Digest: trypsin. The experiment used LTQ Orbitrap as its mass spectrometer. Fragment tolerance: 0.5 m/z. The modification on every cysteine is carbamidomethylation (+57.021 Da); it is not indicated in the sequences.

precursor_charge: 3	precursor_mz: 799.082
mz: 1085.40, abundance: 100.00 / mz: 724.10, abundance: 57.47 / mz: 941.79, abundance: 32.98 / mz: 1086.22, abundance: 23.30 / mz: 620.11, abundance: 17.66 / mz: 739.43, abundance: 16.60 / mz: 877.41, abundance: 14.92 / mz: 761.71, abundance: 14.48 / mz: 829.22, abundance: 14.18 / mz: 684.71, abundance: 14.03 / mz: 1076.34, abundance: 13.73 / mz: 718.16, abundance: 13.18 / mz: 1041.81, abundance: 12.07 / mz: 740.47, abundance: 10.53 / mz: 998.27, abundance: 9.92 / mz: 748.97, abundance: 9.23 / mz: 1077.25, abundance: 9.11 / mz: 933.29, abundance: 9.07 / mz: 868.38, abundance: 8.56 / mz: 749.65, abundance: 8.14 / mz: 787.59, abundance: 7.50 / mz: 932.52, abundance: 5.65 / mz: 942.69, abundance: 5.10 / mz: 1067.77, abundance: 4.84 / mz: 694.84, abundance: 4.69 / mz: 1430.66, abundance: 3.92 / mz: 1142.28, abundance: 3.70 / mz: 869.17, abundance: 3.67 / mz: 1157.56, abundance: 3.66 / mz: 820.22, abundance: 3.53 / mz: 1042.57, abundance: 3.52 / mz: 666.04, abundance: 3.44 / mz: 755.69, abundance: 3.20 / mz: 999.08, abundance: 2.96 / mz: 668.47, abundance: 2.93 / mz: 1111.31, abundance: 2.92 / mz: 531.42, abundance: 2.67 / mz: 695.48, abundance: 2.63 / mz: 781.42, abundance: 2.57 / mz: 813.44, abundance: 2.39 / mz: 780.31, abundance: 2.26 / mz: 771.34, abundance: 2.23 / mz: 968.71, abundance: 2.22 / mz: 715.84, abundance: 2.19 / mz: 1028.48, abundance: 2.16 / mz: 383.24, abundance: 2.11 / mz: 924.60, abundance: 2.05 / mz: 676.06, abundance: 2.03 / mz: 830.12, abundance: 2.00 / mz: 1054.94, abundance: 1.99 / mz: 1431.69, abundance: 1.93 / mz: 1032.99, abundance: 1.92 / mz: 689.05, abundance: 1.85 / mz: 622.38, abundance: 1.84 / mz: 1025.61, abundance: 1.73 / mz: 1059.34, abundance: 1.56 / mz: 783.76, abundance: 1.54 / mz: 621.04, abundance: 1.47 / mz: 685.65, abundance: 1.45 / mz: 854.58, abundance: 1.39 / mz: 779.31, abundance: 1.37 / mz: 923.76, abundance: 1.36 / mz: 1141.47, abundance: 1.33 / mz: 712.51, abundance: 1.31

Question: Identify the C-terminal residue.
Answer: The residue is arginine (R).

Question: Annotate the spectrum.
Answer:
  531.42 y5
  668.47 y6
  739.43 y7
  620.11 y12²⁺
  684.71 y13²⁺
  748.97 y14²⁺
  877.41 y16²⁺
  941.79 y17²⁺
  998.27 y18²⁺
  1041.81 y19²⁺
  694.84 y19³⁺
  1085.40 y20²⁺
  724.10 y20³⁺
  761.71 y21³⁺
  1028.48 b9
  1157.56 b10
  829.22 b15²⁺
  933.29 b17²⁺
  1111.31 b21²⁺
  383.24 b4-H2O
  868.38 y16-NH3²⁺ or y16-H2O²⁺
  1076.34 y20-H2O²⁺ or y20-NH3²⁺

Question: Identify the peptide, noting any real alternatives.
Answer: IISSIEQKEEGRGNDAHAATIR
Chance of being right: 99%